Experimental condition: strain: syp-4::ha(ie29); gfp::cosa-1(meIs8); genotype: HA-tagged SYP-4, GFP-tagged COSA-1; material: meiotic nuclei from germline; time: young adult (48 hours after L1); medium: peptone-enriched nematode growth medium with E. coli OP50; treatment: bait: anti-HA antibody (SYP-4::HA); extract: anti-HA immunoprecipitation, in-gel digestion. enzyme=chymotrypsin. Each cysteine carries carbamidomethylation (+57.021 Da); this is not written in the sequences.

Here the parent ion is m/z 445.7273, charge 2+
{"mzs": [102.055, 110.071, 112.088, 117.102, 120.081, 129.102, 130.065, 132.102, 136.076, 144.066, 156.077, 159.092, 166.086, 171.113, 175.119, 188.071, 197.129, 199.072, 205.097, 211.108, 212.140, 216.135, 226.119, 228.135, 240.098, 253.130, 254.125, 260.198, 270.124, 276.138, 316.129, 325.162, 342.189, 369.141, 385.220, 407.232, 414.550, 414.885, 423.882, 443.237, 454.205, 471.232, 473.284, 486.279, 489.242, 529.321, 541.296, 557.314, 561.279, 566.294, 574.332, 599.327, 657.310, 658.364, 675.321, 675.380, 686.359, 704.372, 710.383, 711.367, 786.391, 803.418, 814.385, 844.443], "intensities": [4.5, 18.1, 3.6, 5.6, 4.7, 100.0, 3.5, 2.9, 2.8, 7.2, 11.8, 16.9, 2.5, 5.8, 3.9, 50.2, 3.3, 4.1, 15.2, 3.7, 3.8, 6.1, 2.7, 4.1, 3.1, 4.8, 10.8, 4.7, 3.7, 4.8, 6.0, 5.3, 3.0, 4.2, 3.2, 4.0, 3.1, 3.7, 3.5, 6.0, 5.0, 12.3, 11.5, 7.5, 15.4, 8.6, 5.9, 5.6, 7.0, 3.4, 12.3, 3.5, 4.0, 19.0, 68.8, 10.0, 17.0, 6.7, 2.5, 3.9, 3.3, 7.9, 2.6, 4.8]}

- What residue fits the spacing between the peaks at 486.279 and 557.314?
  Measured gap 71.035 versus residue mass 71.037: a match to alanine (A).

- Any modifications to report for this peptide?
  No modification to report.

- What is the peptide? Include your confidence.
  SKNRAEW
P(correct): 99%

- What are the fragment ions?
  102.055 immonium E; 112.088 immonium R-17; 159.092 immonium W; 205.097 y1; 216.135 b2; 316.129 y2-18; 342.189 NRA internal; 471.232 NRAE internal; 486.279 b4; 529.321 a5; 557.314 b5; 561.279 y4; 657.310 y5-18; 658.364 a6; 675.321 y5; 686.359 b6; 786.391 y6-17; 803.418 y6

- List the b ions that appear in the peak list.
  b2, b4, b5 and b6.

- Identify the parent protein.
  Long-chain-fatty-acid--CoA ligase (acs-13, V6CLI5), residues 184 to 190.

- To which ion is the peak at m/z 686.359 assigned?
  The ion b6 gives the peak at m/z 686.359; it corresponds to the first 6 residues (SKNRAE), charge 1+.

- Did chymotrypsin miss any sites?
  Zero.